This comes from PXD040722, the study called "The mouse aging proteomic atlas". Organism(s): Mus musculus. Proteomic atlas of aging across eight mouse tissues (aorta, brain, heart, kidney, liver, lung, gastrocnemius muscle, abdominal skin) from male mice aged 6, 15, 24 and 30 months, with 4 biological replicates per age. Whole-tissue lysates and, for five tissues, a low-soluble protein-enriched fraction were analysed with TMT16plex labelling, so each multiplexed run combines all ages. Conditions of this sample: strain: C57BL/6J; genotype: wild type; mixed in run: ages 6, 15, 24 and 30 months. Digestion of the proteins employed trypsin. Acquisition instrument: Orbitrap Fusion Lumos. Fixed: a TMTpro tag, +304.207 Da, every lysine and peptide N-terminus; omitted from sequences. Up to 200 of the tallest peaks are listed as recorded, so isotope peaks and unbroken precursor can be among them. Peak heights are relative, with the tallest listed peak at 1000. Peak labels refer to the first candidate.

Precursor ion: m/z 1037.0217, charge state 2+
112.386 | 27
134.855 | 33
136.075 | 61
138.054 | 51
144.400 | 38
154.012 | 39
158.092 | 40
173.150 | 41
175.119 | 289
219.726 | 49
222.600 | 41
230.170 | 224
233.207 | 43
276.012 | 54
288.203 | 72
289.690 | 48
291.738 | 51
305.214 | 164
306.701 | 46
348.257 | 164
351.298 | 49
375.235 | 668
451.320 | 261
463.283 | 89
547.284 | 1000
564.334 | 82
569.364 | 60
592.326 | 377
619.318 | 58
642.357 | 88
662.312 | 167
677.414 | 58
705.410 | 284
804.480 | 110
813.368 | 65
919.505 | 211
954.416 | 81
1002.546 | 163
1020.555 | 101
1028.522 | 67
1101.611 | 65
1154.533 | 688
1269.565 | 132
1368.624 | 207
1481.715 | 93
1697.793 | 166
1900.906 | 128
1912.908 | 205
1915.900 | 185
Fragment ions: y1 +R = 175.119, y2 +I = 288.203, y3 +S = 375.235, y5 +GD = 547.284, y6 +D = 662.312, y8 +YE = 954.416, y10 +TV = 1154.533, y11 +D = 1269.565, y12 +V = 1368.624, y13 +I = 1481.715, y15 +SE = 1697.793, b2 +AS = 463.283, b3 +E = 592.326, b4 +I = 705.410, b5 +V = 804.480, b6 +D = 919.505, b7 +T = 1020.555, y1-NH3 = 158.092, b7-H2O = 1002.546, b8-H2O = 1101.611, a1 = 348.257, a3 = 564.334, a4 = 677.414, imm. Y = 136.075, whole tag = 305.214
Rank 1: ASEIVDTVYEDGDSIR (very high)
PTMs: only the fixed ones; Molecular formula: C82[13C]7H142N20[15N]2O34; Precursor mass error: +2.6 ppm; Intensity explained: 74%; Source protein: Collagen alpha-3(VI) chain (Col6a3, E9PWQ3); Protein positions: 1659-1674; Precursor neutral mass: 2072.029 Da